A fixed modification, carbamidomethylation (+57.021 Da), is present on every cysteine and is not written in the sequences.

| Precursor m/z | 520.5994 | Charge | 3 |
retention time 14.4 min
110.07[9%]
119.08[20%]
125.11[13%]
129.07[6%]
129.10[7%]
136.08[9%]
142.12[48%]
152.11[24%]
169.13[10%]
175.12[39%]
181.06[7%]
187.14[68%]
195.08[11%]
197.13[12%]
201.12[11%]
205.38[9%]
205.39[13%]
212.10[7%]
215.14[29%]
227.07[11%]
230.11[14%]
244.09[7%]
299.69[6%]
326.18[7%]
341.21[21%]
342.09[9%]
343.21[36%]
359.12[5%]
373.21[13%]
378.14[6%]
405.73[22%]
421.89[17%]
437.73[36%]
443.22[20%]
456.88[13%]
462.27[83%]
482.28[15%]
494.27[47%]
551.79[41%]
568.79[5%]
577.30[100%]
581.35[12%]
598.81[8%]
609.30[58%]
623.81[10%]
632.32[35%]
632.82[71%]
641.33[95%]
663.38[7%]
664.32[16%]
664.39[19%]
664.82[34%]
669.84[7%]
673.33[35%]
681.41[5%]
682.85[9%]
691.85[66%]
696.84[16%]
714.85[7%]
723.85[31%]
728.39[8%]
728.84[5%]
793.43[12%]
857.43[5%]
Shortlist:
#1 LTQDDLEM[+15.9949]VRPAR (99%)
Mods: oxidation on M8
Elemental formula: C64H110N20O23S
Matched intensity: 58%
Bond coverage: 9 of 12
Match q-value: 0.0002
From protein: Titin (Ttn, A2ASS6)
Location: 33844-33856
Protein's organism: Mus musculus
Precursor neutral mass: 1558.776 Da
Order not fixed by the main ion series: Q3-D4, V9-R10, P11-A12
Identified fragments:
110.07[9%] <none>
119.08[20%] <none>
125.11[13%] <none>
129.07[6%] <none>
129.10[7%] <none>
136.08[9%] <none>
142.12[48%] <none>
152.11[24%] <none>
169.13[10%] <none>
175.12[39%] <y1>
181.06[7%] <none>
187.14[68%] <a2>
195.08[11%] <none>
197.13[12%] <b2-H2O>
201.12[11%] <none>
205.38[9%] <none>
205.39[13%] <none>
212.10[7%] <none>
215.14[29%] <b2>
227.07[11%] <none>
230.11[14%] <none>
244.09[7%] <none>
299.69[6%] <y5^2>
326.18[7%] <y3-NH3>
341.21[21%] <y6-CH4SO^2>
342.09[9%] <none>
343.21[36%] <y3>
359.12[5%] <int(QDD)>
373.21[13%] <y6^2>
378.14[6%] <none>
405.73[22%] <y7-CH4SO^2>
421.89[17%] <none>
437.73[36%] <y7^2>
443.22[20%] <none>
456.88[13%] <none>
462.27[83%] <y8-CH4SO^2>
482.28[15%] <y4-NH3>
494.27[47%] <y8^2>
551.79[41%] <y9^2>
568.79[5%] <none>
577.30[100%] <none>
581.35[12%] <y5-NH3>
598.81[8%] <none>
609.30[58%] <b10^2>
623.81[10%] <none>
632.32[35%] <none>
632.82[71%] <none>
641.33[95%] <y11-CH4SO^2>
663.38[7%] <none>
664.32[16%] <y11-H2O^2>
664.39[19%] <none>
664.82[34%] <y11-NH3^2>
669.84[7%] <none>
673.33[35%] <y11^2>
681.41[5%] <y6-CH4SO>
682.85[9%] <none>
691.85[66%] <y12-CH4SO^2>
696.84[16%] <none>
714.85[7%] <y12-H2O^2>
723.85[31%] <y12^2>
728.39[8%] <y6-NH3>
728.84[5%] <none>
793.43[12%] <none>
857.43[5%] <y7-NH3>

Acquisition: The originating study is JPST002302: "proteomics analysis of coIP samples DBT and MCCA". The sample material stems from Mus musculus. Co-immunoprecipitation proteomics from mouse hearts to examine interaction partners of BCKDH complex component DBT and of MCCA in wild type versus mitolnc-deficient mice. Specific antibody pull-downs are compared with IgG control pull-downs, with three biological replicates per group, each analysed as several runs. Experimental condition: genotype: wild type; treatment: anti-MCCA antibody pull-down. Protease used: trypsin. The fragmentation method was HCD, and the measurements were made on Q Exactive.